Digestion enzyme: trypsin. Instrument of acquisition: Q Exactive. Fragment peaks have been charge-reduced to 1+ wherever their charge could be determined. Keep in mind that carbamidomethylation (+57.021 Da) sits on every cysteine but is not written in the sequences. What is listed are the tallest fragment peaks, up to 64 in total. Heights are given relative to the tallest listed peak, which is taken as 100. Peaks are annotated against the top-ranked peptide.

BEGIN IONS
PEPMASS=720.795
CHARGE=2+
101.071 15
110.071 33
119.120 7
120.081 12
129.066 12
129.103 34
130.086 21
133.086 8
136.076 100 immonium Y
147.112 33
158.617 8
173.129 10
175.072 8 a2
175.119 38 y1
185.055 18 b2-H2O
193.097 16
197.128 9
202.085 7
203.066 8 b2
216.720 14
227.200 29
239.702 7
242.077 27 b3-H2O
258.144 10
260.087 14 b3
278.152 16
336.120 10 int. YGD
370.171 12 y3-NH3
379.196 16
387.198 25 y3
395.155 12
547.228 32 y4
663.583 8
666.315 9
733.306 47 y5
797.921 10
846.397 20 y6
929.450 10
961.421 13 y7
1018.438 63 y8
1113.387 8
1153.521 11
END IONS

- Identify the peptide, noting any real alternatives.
  * DSGYGDIWCPDR - 0.99

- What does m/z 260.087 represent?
  That peak, m/z 260.087, is b3: the first 3 residues (DSG), charge 1+.

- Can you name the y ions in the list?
  y1, y3, y4, y5, y6, y7 and y8.

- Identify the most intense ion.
  The peak at m/z 136.076 belongs to immonium Y, i.e. the immonium ion of tyrosine.

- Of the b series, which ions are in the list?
  b2 and b3.